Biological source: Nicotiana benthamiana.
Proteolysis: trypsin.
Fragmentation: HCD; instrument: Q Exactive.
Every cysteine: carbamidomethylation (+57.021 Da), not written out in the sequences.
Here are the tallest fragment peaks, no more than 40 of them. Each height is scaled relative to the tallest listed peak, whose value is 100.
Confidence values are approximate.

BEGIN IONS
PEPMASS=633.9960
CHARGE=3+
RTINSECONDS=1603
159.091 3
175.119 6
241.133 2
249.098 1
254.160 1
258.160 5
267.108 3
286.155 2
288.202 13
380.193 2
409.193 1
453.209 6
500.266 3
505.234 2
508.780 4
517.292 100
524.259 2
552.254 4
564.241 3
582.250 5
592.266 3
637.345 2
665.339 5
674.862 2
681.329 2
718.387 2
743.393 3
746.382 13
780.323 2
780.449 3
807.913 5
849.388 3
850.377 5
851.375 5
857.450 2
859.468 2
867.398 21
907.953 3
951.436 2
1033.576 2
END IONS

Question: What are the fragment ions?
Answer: [(517.292, "y8++"), (867.398, "b7"), (288.202, "y2"), (746.382, "int PRVTYE"), (453.209, "int HLSD"), (175.119, "y1"), (807.913, "y13++"), (258.160, "a2"), (665.339, "b5"), (552.254, "b4"), (508.780, "y8-NH3++"), (743.393, "y12++"), (159.091, "immonium W"), (849.388, "b7-H2O"), (267.108, "int EH"), (524.259, "a4"), (637.345, "a5"), (1033.576, "y8"), (380.193, "int EHL"), (674.862, "y11++"), (857.450, "y14++"), (286.155, "b2"), (249.098, "int EH-H2O"), (254.160, "int PR")]

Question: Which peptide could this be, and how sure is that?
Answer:
#1 WVEHLSDPRVTYEIR: secure

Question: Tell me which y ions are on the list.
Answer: y1, y2, y8, y11, y12, y13 and y14.

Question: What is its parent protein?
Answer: Catalase isozyme 1 (CAT-1, P49319, Nicotiana tabacum), residues 450 to 464 (shared; other genes: 3).